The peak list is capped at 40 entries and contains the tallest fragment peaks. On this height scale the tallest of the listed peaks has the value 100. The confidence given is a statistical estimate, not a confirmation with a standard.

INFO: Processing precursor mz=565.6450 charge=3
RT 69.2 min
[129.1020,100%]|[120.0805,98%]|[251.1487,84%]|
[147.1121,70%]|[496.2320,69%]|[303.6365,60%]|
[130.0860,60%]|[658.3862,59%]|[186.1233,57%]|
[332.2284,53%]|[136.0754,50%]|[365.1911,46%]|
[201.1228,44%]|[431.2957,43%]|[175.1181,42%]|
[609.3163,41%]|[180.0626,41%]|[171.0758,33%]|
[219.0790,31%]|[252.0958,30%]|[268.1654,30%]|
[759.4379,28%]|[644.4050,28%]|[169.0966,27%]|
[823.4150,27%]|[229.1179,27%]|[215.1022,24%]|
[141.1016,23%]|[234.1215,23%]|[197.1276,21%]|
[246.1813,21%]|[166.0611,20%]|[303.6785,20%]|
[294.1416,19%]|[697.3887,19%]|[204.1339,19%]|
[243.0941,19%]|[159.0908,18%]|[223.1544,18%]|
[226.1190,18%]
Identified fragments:
129.1020: y1-H2O
130.0860: y1-NH3
147.1121: y1
223.1544: a2
251.1487: b2
332.2284: y2
365.1911: b3
431.2957: y3
496.2320: b4
609.3163: b5
644.4050: y5
759.4379: y6
823.4150: b7
What it could be:
1) LHNMIVDLDNVVK[+57.0215]K (confidence 75%)

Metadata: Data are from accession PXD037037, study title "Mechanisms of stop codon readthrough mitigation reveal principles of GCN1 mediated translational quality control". Species in the dataset: Caenorhabditis elegans and Homo sapiens. The peptides come from proteins digested with trypsin. These are HCD spectra acquired on Q Exactive HF.